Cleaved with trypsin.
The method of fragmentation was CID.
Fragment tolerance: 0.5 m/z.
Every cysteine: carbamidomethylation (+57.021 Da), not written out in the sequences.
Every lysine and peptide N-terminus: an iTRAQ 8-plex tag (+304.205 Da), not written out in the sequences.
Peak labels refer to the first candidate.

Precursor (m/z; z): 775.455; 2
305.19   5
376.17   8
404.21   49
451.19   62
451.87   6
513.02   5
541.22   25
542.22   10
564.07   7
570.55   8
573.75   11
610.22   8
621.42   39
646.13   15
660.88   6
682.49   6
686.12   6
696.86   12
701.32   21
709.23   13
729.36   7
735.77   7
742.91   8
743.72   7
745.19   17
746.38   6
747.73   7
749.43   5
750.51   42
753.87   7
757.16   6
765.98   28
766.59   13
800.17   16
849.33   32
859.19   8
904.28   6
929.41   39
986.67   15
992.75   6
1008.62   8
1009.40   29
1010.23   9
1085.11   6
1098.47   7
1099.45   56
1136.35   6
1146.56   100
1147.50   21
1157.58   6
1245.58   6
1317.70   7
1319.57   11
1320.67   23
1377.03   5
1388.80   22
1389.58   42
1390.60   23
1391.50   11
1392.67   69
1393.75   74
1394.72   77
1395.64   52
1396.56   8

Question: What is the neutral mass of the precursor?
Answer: Result 1548.895 Da; calc: (m/z − 1.00728) × 2.

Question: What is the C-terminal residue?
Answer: Lysine, written K.

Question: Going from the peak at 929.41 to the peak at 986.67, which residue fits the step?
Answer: The difference is 57.26, which corresponds to glycine (G), residue mass 57.02.

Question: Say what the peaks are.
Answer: a1+ = 376.17; b1+ = 404.21; y1+ = 451.19; b2+ = 541.22; b2+ isotope = 542.22; y7++ = 573.75; y3+ = 621.42; b3+ = 701.32; y4+ = 750.51; p-H2O++ = 766.59; b4+ = 800.17; y5+ = 849.33; b5+ = 929.41; b6+ = 986.67; y6+ = 1009.40; y6+ isotope = 1010.23; b7+ = 1099.45; y7+ = 1146.56; y7+ isotope = 1147.50

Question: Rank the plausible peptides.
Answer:
#1 VHCVEGIK	high, 99%

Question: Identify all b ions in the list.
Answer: b1, b2, b3, b4, b5, b6 and b7.